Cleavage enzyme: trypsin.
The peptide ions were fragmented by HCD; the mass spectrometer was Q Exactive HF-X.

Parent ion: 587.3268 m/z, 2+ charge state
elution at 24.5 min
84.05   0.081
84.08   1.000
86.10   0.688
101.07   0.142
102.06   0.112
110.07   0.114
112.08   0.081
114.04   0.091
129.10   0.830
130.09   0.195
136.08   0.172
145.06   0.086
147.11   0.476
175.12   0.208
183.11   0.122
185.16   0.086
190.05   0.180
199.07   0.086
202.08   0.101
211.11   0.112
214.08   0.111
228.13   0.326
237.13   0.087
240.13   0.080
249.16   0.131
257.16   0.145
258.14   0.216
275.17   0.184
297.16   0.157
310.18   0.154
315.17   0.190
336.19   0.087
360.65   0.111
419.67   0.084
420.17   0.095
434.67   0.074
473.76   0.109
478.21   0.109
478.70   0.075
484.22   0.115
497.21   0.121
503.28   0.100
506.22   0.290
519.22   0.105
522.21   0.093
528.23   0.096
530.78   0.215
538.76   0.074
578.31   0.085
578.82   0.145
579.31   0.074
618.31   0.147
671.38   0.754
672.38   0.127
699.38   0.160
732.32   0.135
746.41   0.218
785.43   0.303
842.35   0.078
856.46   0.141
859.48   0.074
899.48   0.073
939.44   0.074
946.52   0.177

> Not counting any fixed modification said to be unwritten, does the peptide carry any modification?
No reportable modification.

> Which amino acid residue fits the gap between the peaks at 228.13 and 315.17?
gap=87.04; residue=serine (S); residue mass=87.03

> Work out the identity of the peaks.
147.11 (y1), 275.17 (y2), 503.28 (y4), 618.31 (y5), 746.41 (y6), 859.48 (y7), 946.52 (y8), 473.76 (y8++), 530.78 (y9++), 228.13 (b2), 315.17 (b3), 671.38 (b6), 336.19 (b6++), 899.48 (b8), 129.10 (y1-H2O), 130.09 (y1-NH3), 257.16 (y2-H2O), 258.14 (y2-NH3), 211.11 (b2-NH3), 297.16 (b3-H2O), 578.31 (precursor-H2O++), 578.82 (precursor-NH3++), 202.08 (internal NS), 84.05 (E-H2O immonium), 84.08 (K-NH3 immonium), 86.10 (L/I immonium), 101.07 (Q immonium), 102.06 (E immonium)

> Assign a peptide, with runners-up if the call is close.
* LNSIKDVEQK | 99%

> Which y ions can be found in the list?
y1, y2, y4, y5, y6, y7, y8 and y9.

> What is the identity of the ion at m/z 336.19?
m/z 336.19, ion b6++, the first 6 residues (LNSIKD), charge 2+.